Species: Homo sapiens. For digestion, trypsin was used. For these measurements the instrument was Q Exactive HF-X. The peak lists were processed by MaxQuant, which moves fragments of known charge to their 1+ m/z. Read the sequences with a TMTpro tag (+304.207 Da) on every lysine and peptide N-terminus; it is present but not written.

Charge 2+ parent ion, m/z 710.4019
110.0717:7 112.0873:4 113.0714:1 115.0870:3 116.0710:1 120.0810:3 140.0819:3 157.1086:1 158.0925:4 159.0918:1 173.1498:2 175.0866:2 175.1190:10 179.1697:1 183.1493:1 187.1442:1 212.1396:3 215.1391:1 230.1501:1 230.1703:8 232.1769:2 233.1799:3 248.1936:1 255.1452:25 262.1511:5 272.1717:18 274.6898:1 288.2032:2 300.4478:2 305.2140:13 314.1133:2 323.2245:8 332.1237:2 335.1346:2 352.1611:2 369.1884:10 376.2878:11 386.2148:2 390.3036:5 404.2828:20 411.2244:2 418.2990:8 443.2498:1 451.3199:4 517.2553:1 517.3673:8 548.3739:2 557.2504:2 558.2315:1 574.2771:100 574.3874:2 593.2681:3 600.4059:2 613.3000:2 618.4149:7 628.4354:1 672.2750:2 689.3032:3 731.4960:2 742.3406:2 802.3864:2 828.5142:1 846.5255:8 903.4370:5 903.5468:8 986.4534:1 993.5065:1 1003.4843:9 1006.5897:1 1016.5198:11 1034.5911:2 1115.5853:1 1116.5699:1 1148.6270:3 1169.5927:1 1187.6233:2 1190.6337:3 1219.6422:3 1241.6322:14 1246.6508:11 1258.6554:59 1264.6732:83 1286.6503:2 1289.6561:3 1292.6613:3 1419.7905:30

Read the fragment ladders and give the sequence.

The precursor ion (m/z 710.4019, charge 2+) has a neutral mass of 1418.789 Da.

y-ion series, C-terminus onward, starting at 19.018 (water plus a proton):
y1 175.1190: +156.1012 = R
y2 272.1717: +97.0527 = P
y3 386.2148: +114.0431 = N
y4 517.2553: +131.0405 = M
y5 574.2771: +57.0218 = G
y6 689.3032: +115.0261 = D
y7 802.3864: +113.0832 = L/I
y8 903.4370: +101.0506 = T
y9 1016.5198: +113.0828 = L/I
Last y ion to whole peptide (MH+): 403.28 = V with the terminal +304.21

Stepping through the b ions from the N-terminus, beginning from a proton (1.007):
b1 404.2828: +403.2755 = V with the terminal +304.21
b2 517.3673: +113.0845 = L/I
b3 618.4149: +101.0476 = T
b4 731.4960: +113.0811 = L/I
b5 846.5255: +115.0295 = D
b6 903.5468: +57.0213 = G
b7 1034.5911: +131.0443 = M
b8 1148.6270: +114.0359 = N
Step from the final b ion to the whole peptide (MH+ - H2O): 253.16 = tentatively P + R, order unknown

The matched sequence, VLTLDGMNPR, has a theoretical mass of 1418.788 Da. These steps cannot tell L from I.

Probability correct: 0.99
Assignments: 112.09 = Imm-R-NH3, 157.11 = y1-H2O+, 158.09 = y1-NH3+, 175.12 = y1+, 187.14 = int. LT-CO, 215.14 = int. LT, 255.15 = y2-NH3+, 272.17 = y2+, 305.21 = tag ion, 369.19 = y3-NH3+, 376.29 = a1+, 386.21 = y3+, 404.28 = b1+, 443.25 = int. LTLD, 517.26 = y4+, 517.37 = b2+, 557.25 = y5-NH3+, 574.28 = y5+, 600.41 = b3-H2O+, 618.41 = b3+, 672.28 = y6-NH3+, 689.30 = y6+, 731.50 = b4+, 802.39 = y7+, 828.51 = b5-H2O+, 846.53 = b5+, 903.44 = y8+, 903.55 = b6+, 1006.59 = a7+, 1016.52 = y9+, 1034.59 = b7+, 1148.63 = b8+, 1419.79 = parent+